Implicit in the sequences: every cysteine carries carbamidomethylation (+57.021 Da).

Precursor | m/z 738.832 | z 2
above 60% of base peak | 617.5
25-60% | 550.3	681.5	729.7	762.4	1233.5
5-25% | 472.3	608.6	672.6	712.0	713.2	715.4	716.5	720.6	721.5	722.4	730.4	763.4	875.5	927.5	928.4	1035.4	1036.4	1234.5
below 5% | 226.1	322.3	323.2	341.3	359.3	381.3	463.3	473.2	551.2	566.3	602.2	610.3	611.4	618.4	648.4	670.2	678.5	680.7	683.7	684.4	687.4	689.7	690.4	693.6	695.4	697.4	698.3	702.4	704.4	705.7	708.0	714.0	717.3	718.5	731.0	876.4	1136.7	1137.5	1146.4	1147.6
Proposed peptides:
1. DKPTCLPDSQCR, very high, 99%
Calculated mass: 1475.6497 Da; Intensity explained: 72%; Cleavages seen: 7 of 11; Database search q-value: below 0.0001; Neutral mass: 1475.649 Da; Stretches of unproven order: P3-T4, P7-D8, Q10-R12
Peaks accounted for:
617.5 → y10(2+)
762.4 → y6
681.5 → y11(2+)
1233.5 → y10
550.3 → y4
729.7 → p-18(2+)
1234.5 → y10+i
927.5 → b8
715.4 → b6
763.4 → y6+i
875.5 → y7
608.6 → y10-18(2+)
1035.4 → y8
716.5 → b6+i
1036.4 → y8+i
928.4 → b8+i
551.2 → y4+i
876.4 → y7+i
323.2 → b3-18
698.3 → b6-17
602.2 → b5
687.4 → a6
226.1 → b2-18
697.4 → b6-18
463.3 → y3

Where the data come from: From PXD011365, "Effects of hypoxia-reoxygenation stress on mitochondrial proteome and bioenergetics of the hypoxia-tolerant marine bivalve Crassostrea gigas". The sample under study is from Magallana gigas. Sample details: material: gill mitochondria; extract: phosphoprotein-enriched mitochondrial proteins. Protease: trypsin. Fragment m/z values are accurate only to about 0.5.